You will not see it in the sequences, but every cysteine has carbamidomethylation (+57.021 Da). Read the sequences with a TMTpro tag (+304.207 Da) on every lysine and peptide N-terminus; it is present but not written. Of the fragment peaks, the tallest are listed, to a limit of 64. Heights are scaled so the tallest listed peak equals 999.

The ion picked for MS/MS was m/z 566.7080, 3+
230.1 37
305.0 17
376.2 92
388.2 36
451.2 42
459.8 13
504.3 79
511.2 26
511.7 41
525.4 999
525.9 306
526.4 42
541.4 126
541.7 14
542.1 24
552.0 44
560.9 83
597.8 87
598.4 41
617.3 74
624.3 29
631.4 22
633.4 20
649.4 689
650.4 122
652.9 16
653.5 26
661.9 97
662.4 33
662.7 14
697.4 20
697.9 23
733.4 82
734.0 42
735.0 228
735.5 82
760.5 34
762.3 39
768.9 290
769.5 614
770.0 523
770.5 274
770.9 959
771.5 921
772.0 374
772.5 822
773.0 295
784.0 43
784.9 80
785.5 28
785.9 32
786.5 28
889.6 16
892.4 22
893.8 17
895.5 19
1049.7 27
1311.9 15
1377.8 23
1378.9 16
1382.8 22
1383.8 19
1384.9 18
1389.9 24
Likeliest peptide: AQLKPTK
Probability: 99%
Next best: none
Modified residues: only the fixed ones | Formula: C59[13C]21H139N13[15N]6O19 | Calculated mass: 1697.1021 Da | Precursor mass error: +0.0 ppm | Bonds covered: 5 of 6 | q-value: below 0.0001 | Source protein: Aminopeptidase Y (Arg, Lys, Leu preference) (KY5_6276c, A0A291QII5) | Residues: 159-165 | Order taken from the database: P5-T6
What each peak is: 376.2 b1, 451.2 y1, 504.3 b2, 525.4 b4^2, 541.4 y4^2, 560.9 parent-H2O^3, 597.8 y5^2, 617.3 b3, 624.3 b6^2, 631.4 y3-H2O, 649.4 y3, 650.4 y3 13C, 661.9 y6^2, 1049.7 b4

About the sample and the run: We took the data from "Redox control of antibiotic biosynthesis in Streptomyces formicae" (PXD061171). Origin (species): Streptomyces formicae. The sample: material: whole-cell biomass; medium: SFM agar; time: 5 days growth. The proteins were cleaved with trypsin. Instrument used: Orbitrap Eclipse. Fragmentation used: CID. Low-resolution MS/MS; allow 0.5 m/z on fragment masses.